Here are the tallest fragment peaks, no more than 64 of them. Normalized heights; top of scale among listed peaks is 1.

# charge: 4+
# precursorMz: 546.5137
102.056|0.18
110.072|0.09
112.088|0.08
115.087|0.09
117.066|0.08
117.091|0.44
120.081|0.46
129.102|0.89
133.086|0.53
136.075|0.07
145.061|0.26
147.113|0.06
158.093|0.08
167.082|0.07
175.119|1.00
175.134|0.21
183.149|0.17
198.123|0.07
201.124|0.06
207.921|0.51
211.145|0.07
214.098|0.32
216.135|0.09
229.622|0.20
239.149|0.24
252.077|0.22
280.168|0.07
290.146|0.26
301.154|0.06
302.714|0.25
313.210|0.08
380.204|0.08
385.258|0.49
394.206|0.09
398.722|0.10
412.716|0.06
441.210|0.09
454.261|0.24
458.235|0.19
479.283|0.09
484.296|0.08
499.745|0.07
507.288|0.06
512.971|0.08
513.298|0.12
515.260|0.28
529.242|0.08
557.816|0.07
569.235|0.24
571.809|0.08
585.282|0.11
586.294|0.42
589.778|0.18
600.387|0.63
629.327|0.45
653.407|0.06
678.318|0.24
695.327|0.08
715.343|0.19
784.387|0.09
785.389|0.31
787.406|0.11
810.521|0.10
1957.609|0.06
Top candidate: RRPS[+79.9663]PIPGGGNADLEAGPGER
Probability: 0.99
Modifications: phosphorylation on S4
Chemical formula: C87H144N31O33P
Error: -1.1 ppm
Matched intensity: 31%
Protein match: Sodium/hydrogen exchanger (NCU00453, Q7RXZ1)
Protein's organism: Neurospora crassa
Explained peaks:
| m/z | ion |
|---|---|
| 175.119 | y1 |
| 458.235 | y4 |
| 229.622 | y4^2+ |
| 515.260 | y5 |
| 586.294 | y6 |
| 715.343 | y7 |
| 313.210 | b2 |
| 787.406 | b6 |
| 394.206 | b6^2+ |
| 499.745 | b9^2+ |
| 585.282 | b11^2+ |
| 678.318 | b13^2+ |
| 158.093 | y1-17 |
| 441.210 | y4-17 |
| 479.283 | b4-98 |
| 571.809 | b12-98^2+ |
| 629.327 | b13-98^2+ |
| 102.056 | imm(E) |
| 112.088 | imm(R-17) |

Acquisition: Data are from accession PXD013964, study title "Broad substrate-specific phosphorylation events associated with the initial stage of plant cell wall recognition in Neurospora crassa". This one is from Neurospora crassa. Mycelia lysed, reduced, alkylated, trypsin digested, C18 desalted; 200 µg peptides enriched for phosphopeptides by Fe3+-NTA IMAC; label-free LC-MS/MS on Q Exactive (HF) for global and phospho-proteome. Sample details: strain: FGSC 2489; genotype: wild type; medium: Vogel's salts, pre-grown on 2% sucrose; treatment: D-galacturonic acid + L-rhamnose; dose: 1 mM each; time: 2 minute; extract: IMAC phosphopeptide enrichment. Peptides were produced with trypsin as the protease.